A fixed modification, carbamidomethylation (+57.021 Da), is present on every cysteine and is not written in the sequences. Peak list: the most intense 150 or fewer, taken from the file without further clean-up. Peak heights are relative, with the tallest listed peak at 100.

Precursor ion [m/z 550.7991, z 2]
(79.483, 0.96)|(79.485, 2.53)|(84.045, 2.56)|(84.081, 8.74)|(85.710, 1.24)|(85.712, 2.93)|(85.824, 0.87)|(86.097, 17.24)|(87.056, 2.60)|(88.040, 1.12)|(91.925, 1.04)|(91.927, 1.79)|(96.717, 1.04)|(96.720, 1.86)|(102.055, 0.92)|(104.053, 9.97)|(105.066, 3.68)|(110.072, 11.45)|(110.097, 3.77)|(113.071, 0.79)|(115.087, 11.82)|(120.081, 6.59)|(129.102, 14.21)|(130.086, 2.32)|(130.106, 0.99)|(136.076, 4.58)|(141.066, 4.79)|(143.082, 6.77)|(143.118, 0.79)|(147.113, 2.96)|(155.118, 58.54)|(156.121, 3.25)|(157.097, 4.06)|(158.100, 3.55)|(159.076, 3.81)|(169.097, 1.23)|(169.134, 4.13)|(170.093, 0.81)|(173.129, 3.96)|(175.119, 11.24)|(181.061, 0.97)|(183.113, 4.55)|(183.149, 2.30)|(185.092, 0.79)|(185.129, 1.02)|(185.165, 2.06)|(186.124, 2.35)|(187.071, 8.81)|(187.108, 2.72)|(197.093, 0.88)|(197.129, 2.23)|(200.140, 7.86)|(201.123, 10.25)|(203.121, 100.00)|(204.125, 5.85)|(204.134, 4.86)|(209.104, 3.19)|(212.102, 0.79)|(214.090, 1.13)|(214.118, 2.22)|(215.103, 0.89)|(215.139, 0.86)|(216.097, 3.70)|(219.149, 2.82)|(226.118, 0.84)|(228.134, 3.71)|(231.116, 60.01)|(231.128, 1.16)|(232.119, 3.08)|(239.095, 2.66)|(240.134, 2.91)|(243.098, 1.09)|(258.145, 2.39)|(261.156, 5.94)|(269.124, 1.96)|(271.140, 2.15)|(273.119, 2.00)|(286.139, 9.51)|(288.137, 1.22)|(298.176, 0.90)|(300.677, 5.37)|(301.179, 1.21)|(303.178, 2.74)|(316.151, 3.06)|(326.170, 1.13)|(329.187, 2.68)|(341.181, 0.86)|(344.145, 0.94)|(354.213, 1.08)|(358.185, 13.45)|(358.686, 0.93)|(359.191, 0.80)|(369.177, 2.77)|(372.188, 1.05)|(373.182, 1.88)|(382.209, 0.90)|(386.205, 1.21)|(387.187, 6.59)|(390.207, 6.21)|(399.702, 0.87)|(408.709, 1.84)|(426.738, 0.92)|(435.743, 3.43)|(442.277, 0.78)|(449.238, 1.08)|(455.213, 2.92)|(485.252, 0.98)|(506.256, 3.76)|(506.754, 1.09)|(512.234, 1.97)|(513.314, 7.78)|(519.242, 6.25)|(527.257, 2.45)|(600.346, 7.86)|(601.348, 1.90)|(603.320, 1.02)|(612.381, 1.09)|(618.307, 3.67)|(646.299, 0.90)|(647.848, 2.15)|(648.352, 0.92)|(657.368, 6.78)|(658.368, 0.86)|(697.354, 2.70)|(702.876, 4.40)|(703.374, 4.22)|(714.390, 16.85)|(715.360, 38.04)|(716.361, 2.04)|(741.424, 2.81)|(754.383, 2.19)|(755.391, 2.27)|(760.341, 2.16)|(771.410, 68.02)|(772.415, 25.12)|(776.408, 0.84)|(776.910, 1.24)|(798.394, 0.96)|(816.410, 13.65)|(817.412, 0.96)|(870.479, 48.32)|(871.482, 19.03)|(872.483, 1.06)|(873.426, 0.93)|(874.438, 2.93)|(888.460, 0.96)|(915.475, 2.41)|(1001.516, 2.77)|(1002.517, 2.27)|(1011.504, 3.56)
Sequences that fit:
#1 VMVGGGPISQR (confidence 99%)
Formula: C46H81N15O14S | Monoisotopic mass: 1099.5808 Da | Precursor mass error: +2.6 ppm | Backbone bonds with an ion: 9 of 10 | Protein's organism: Acetivibrio thermocellus
Assignments:
m/z 84.05: Imm-Q-NH3
m/z 86.10: Imm-L/I
m/z 104.05: Imm-M
m/z 129.10: internal VG-CO
m/z 130.11: internal VG-CO M+1
m/z 157.10: internal VG
m/z 173.13: internal IS-CO
m/z 175.12: y(1)
m/z 183.11: internal IS-H2O
m/z 201.12: internal IS
m/z 203.12: a(2)
m/z 204.13: a(2) M+1
m/z 212.10: internal GGP
m/z 214.12: internal VGG
m/z 216.10: internal SQ
m/z 231.12: b(2)
m/z 232.12: b(2) M+1
m/z 269.12: internal GGGP
m/z 271.14: internal VGGG
m/z 288.14: internal MVG
m/z 298.18: internal PIS
m/z 300.68: y(5)^2
m/z 301.18: y(5)^2 M+1
m/z 303.18: y(2)
m/z 329.19: y(6)^2
m/z 373.18: y(3)-NH3
m/z 386.21: y(8)^2
m/z 390.21: y(3)
m/z 426.74: y(9)-H2O^2
m/z 435.74: y(9)^2
m/z 600.35: y(5)
m/z 601.35: y(5) M+1
m/z 657.37: y(6)
m/z 658.37: y(6) M+1
m/z 714.39: y(7)
m/z 754.38: y(8)-NH3
m/z 771.41: y(8)
m/z 772.42: y(8) M+1
m/z 870.48: y(9)
m/z 871.48: y(9) M+1
m/z 872.48: y(9) M+2
m/z 1001.52: y(10)
m/z 1002.52: y(10) M+1

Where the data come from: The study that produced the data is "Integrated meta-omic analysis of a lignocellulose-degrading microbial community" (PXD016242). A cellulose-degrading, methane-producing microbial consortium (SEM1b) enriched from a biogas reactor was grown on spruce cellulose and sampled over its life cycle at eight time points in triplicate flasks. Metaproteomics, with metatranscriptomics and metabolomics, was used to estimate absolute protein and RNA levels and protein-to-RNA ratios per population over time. Conditions of this sample: organism: SEM1b microbial consortium (Ruminiclostridium thermocellum, Coprothermobacter proteolyticus, Methanothermobacter thermautotrophicus and others); material: cells from culture; medium: spruce cellulose medium; time: 13 h. Digestion: trypsin. Instrument = Q Exactive; fragmentation = HCD.